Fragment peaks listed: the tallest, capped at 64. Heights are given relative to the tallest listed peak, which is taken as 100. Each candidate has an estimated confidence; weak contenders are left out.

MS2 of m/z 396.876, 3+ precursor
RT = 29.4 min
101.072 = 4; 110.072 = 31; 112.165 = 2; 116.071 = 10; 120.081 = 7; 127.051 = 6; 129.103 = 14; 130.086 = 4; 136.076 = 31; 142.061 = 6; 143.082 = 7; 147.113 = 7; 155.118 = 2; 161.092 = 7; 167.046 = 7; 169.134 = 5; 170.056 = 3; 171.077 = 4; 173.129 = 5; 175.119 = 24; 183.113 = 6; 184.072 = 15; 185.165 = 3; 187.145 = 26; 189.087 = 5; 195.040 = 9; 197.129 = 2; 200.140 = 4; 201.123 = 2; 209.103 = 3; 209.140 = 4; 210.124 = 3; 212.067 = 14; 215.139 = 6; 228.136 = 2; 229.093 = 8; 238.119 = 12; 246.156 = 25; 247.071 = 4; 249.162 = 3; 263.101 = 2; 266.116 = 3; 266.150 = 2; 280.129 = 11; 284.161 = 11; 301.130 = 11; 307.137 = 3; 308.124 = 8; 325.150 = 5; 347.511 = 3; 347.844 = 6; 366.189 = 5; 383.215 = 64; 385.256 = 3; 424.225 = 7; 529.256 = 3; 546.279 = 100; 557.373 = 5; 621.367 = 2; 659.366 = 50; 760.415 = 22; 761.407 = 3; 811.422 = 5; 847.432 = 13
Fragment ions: [(110.07, "immonium H"), (136.08, "immonium Y"), (161.09, "int ST-CO"), (171.08, "int ST-H2O"), (173.13, "int LS-CO"), (175.12, "y_1"), (183.11, "int LS-H2O"), (187.15, "int TL-CO"), (189.09, "int ST"), (197.13, "int TL-H2O"), (200.14, "int NL-CO"), (201.12, "int LS"), (209.10, "int HA"), (212.07, "b_2-NH3"), (215.14, "int TL"), (228.14, "int NL"), (229.09, "b_2"), (246.16, "y_2"), (301.13, "int YH"), (325.15, "b_3-NH3"), (366.19, "y_3-NH3"), (383.22, "y_3"), (424.23, "y_7^2"), (529.26, "y_4-NH3"), (546.28, "y_4"), (659.37, "y_5"), (760.42, "y_6")]
Proposed peptide: NNLSTLYHAR (prob. 99%)
PTMs: none
Formula: C51H81N17O16
Explained intensity: 68%
Bond coverage: 8 of 9
Source protein: Cholinephosphate cytidylyltransferase/choline kinase (TPE_0059, S5ZJ69)
Measured neutral mass: 1187.606 Da

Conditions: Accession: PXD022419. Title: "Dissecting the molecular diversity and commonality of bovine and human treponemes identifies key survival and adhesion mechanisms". Sample conditions: organism: Treponema pedis; material: cell pellet. Digestion of the proteins employed trypsin. Instrument of acquisition: Q Exactive.